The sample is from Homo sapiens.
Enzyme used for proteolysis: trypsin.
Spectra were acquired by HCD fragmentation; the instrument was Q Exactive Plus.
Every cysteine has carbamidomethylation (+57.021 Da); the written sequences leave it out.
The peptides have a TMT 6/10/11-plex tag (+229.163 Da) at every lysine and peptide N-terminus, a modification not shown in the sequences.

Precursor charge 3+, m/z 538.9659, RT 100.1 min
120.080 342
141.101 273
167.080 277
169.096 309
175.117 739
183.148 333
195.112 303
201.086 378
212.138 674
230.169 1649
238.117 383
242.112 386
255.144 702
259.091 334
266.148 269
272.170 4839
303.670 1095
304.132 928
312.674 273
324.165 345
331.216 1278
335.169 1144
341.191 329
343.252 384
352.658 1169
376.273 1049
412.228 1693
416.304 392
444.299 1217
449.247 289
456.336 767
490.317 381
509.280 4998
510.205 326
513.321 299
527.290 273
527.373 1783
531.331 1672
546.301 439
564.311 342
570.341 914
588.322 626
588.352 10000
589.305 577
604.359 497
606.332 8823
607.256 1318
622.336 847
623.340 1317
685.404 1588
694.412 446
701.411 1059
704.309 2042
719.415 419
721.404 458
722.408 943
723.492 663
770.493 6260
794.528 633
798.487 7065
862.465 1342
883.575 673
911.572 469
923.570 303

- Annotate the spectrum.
  PA-CO internal	141.101
PA internal	169.096
y1	175.117
PP internal	195.112
tag ion	230.169
SGP internal	242.112
y2-NH3	255.144
PPA internal	266.148
y2	272.170
y6-H3PO4++	303.670
y5++	304.132
b1	331.216
y3-H3PO4	341.191
y6++	352.658
y4-H3PO4	412.228
a2	416.304
b2	444.299
y5-H3PO4	509.280
y4	510.205
b3-H2O	513.321
b3	531.331
b4-H2O	570.341
b4	588.352
y6-H3PO4	606.332
y5	607.256
b5	685.404
y6	704.309
y7-H3PO4	719.415
a6	770.493
b6	798.487
a7	883.575
b7	911.572

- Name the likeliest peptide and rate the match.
  1. TISGPLIPPAS(+79.97)PR (very strong)

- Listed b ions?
  b1, b2, b3, b4, b5, b6 and b7.

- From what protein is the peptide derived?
  WAS/WASL-interacting protein family member 3 (WIPF3, A6NGB9), residues 139 to 151.